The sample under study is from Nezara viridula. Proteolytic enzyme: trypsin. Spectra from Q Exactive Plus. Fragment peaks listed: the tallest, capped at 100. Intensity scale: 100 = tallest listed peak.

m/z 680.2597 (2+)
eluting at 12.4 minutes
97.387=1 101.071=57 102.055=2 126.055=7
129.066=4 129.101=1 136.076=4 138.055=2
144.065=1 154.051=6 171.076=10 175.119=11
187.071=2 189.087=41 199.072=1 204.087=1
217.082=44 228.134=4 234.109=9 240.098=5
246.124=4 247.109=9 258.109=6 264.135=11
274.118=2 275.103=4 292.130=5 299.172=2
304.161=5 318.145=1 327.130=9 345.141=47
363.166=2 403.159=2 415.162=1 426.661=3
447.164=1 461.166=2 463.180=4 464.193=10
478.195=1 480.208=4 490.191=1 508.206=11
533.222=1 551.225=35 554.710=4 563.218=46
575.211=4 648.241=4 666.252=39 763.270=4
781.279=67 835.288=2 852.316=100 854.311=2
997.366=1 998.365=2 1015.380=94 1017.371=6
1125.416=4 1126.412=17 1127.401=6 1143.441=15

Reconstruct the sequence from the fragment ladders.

The uncharged mass of the precursor at m/z 680.2597 (2+) is 1358.505 Da.

The y series goes from the C-terminus, and its starting value is water plus a proton (19.018):
y1 175.119: +156.101 = R
y2 304.161: +129.042 = E
y3 464.193: +160.032 = C(+57.02)
y4 551.225: +87.032 = S
y5 666.252: +115.027 = D
y6 781.279: +115.027 = D
y7 852.316: +71.037 = A
y8 1015.380: +163.064 = Y
y9 1143.441: +128.061 = Q
MH+ - last y ion: 216.07 = a gap that could be D + T, or E + S

b series, reading in from the N-terminus, initial value a proton (1.007):
b2 217.082: +216.075 = a gap that could be D + T, or E + S
b3 345.141: +128.059 = Q
b4 508.206: +163.065 = Y

These steps get as far as {216.075}QYADDSC[Carbamidomethyl]ER, leaving the gaps open.

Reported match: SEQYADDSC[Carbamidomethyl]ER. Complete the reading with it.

216.075 Da is SE, whose residues add up to 216.075.
Whole peptide: calculated 1358.504 Da, measured 1358.505.

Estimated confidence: 0.99
Annotated peaks: 101.071 Q immonium, 102.055 E immonium, 136.076 Y immonium, 175.119 y1, 187.071 int AD, 189.087 a2, 199.072 b2-H2O, 217.082 b2, 240.098 int EQ-H2O, 258.109 int EQ, 264.135 int QY-CO, 292.130 int QY, 304.161 y2, 327.130 b3-H2O, 345.141 b3, 363.166 int QYA, 426.661 y7(2+), 447.164 y3-NH3, 464.193 y3, 478.195 int QYAD, 480.208 a4, 490.191 b4-H2O, 508.206 b4, 551.225 y4, 563.218 y9-H2O(2+), 648.241 y5-H2O, 666.252 y5, 763.270 y6-H2O, 781.279 y6, 835.288 y7-NH3, 852.316 y7, 997.366 y8-H2O, 998.365 y8-H2O isotope, 1015.380 y8, 1126.412 y9-NH3, 1143.441 y9